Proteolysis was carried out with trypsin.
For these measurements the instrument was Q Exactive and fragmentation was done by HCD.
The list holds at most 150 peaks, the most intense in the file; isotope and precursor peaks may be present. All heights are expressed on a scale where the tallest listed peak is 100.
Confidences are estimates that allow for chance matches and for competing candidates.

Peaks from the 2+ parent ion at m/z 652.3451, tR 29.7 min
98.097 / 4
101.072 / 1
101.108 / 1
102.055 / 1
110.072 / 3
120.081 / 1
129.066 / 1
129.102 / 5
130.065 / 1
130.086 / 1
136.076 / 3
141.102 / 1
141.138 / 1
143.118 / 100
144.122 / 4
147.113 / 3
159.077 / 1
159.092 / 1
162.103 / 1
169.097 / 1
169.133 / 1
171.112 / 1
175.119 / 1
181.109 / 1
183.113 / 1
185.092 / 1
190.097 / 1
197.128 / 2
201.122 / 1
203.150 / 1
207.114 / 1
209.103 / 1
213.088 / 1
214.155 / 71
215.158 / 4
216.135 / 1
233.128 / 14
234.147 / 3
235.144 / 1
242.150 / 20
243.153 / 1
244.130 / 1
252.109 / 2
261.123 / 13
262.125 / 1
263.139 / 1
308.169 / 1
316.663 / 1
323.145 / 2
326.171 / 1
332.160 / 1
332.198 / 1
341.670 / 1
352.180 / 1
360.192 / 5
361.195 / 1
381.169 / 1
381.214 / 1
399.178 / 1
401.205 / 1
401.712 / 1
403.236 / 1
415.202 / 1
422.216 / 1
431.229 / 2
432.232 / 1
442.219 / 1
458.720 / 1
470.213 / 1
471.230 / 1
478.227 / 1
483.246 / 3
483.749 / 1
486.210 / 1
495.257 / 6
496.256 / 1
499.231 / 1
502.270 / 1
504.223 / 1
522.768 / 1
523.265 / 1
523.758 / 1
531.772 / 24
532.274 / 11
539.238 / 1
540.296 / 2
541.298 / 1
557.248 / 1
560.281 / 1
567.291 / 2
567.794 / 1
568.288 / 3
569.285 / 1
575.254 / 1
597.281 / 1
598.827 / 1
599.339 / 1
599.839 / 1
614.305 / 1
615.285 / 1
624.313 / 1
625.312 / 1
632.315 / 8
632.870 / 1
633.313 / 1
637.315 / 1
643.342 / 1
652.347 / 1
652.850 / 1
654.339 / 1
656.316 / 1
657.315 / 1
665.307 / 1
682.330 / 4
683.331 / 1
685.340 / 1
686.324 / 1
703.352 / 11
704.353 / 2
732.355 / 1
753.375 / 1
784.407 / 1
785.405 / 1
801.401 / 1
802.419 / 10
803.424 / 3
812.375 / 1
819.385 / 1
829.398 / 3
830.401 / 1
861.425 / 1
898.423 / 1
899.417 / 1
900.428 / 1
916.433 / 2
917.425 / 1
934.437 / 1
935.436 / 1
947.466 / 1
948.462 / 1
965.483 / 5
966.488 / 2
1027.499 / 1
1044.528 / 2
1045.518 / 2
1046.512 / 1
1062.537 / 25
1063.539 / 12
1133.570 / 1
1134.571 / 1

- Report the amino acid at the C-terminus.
  It is lysine (K).

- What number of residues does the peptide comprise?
  11 residues in total.

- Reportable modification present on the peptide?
  Yes, it bears carbamidomethylation on the N-terminus.

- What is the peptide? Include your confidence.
  [+57.0215]-IAPYVAHNFSK, probability 0.85

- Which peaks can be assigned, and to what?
  101.108: K immonium | 110.072: H immonium | 120.081: F immonium | 129.102: y1-H2O | 130.086: y1-NH3 | 136.076: Y immonium | 141.102: internal AP-CO | 143.118: a1 | 144.122: a1 M+1 | 147.113: y1 | 169.097: internal AP | 171.112: b1 | 181.109: internal AH-CO | 209.103: internal AH | 214.155: a2 | 215.158: a2 M+1 | 216.135: y2-H2O | 233.128: internal PY-CO | 234.147: y2 | 235.144: internal YV-CO | 242.150: b2 | 243.153: b2 M+1 | 252.109: internal HN | 261.123: internal PY | 262.125: internal PY M+1 | 263.139: internal YV | 316.663: y5²⁺ | 323.145: internal AHN | 332.160: internal APY | 352.180: y6²⁺ | 360.192: internal PYV | 361.195: internal PYV M+1 | 381.214: y3 | 399.178: internal HNF | 401.712: y7²⁺ | 422.216: internal VAHN | 431.229: internal APYV | 432.232: internal APYV M+1 | 470.213: internal AHNF | 478.227: y4-NH3 | 483.246: y8²⁺ | 483.749: y8²⁺ M+1 | 486.210: internal HNFS | 495.257: y4 | 496.256: y4 M+1 | 502.270: b4 | 522.768: y9-H2O²⁺ | 523.265: y9-H2O²⁺ M+1 | 531.772: y9²⁺ | 532.274: y9²⁺ M+1 | 567.291: y10²⁺ | 567.794: y10²⁺ M+1 | 568.288: internal PYVAH | 614.305: y5-H2O | 615.285: y5-NH3 | 632.315: y5 | 633.313: y5 M+1 | 643.342: precursor-H2O²⁺ | 652.347: precursor²⁺ | 652.850: precursor²⁺ M+1 | 682.330: internal PYVAHN | 683.331: internal PYVAHN M+1 | 685.340: y6-H2O | 686.324: y6-NH3 | 703.352: y6 | 704.353: y6 M+1 | 784.407: y7-H2O | 802.419: y7 | 803.424: y7 M+1 | 947.466: y8-H2O | 948.462: y8-NH3 | 965.483: y8 | 966.488: y8 M+1 | 1044.528: y9-H2O | 1045.518: y9-NH3 | 1046.512: y9-NH3 M+1 | 1062.537: y9 | 1063.539: y9 M+1 | 1133.570: y10 | 1134.571: y10 M+1

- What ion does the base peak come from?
  m/z 143.118: a1, the first residue (I), charge 1+, minus CO.

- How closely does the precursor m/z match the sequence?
  With a calculated m/z of 652.3433, the error comes to +2.7 ppm.